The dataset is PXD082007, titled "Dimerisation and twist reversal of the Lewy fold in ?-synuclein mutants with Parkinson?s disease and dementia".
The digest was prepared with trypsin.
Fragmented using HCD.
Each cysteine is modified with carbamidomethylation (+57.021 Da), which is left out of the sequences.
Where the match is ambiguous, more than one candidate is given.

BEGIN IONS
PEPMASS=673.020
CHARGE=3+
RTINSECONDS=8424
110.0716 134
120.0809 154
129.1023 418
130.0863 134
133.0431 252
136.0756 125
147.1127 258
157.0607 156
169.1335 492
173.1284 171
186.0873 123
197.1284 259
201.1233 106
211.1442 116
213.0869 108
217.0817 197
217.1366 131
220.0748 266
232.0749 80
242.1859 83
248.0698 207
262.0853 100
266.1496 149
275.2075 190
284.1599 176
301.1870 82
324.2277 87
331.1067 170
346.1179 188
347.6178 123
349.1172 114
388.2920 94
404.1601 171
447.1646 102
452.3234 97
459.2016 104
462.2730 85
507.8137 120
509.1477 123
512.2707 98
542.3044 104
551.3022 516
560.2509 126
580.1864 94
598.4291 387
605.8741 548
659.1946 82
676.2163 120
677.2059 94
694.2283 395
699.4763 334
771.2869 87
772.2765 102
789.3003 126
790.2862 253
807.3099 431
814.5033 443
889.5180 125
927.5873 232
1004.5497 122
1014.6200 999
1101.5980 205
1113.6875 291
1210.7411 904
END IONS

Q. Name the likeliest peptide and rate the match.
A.
1) CSTCANLPVSLDTPLLKK - very high

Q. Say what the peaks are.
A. 147.11 y1 +K; 275.21 y2 +K; 388.29 y3 +L; 598.43 y5 +PL; 699.48 y6 +T; 814.50 y7 +D; 927.59 y8 +L; 1014.62 y9 +S; 507.81 y9(2+); 1113.69 y10 +V; 1210.74 y11 +P; 605.87 y11(2+); 248.07 b2 +CS; 349.12 b3 +T; 509.15 b4 +C; 580.19 b5 +A; 694.23 b6 +N; 807.31 b7 +L; 129.10 y1-18; 130.09 y1-17; 331.11 b3-18; 676.22 b6-18; 677.21 b6-17; 789.30 b7-18; 790.29 b7-17; 133.04 a1; 220.07 a2; 169.13 int(PV-28); 173.13 int(SL-28); 186.09 int(AN); 197.13 int(PV); 201.12 int(SL); 211.14 int(LP); 217.08 int(DT); 232.07 int(CA); 242.19 int(LK); 262.09 int(TC); 266.15 int(PVS-18); 284.16 int(PVS); 324.23 int(PLL); 346.12 int(CAN); 447.16 int(TCAN); 452.32 int(PLLK); 459.20 int(CANL); 512.27 int(PVSLD)

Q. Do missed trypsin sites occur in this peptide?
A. No cut occurred after K17, so the count is 1.

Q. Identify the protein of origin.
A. Disks large-associated protein 1 (DLGAP1, O14490), residues 259 to 276.

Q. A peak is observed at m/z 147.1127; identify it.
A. The peak at m/z 147.1127 comes from y1, that is, the last residue (K), charge 1+.

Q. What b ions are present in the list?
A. b2, b3, b4, b5, b6 and b7.